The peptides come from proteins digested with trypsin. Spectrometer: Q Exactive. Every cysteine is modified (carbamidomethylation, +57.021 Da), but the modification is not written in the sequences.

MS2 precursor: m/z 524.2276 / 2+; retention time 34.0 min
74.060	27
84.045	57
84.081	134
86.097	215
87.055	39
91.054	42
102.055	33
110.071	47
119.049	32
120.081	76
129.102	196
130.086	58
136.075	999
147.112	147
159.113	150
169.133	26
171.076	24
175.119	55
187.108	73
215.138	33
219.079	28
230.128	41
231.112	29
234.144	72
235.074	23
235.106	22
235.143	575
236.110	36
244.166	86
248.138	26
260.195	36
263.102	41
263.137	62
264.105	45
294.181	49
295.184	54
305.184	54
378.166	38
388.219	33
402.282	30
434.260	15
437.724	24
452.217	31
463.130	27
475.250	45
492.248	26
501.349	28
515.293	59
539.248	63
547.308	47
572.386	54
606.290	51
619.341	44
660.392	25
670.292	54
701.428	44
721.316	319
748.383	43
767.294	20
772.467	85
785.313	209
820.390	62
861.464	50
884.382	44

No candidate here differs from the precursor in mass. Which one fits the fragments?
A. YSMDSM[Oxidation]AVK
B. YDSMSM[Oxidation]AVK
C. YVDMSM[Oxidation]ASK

YVDMSM[Oxidation]ASK, option C.

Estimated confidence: very high
Peak identities:
147.112,y1
234.144,y2
305.184,y3
452.217,y4
539.248,y5
670.292,y6
785.313,y7
884.382,y8
263.137,b2
378.166,b3
129.102,y1-H2O
130.086,y1-NH3
388.219,y4-CH4SO
475.250,y5-CH4SO
606.290,y6-CH4SO
721.316,y7-CH4SO
820.390,y8-CH4SO
235.143,a2
219.079,int. MS
235.074,int. SM[Oxidation]
84.081,immonium K-NH3
136.075,immonium Y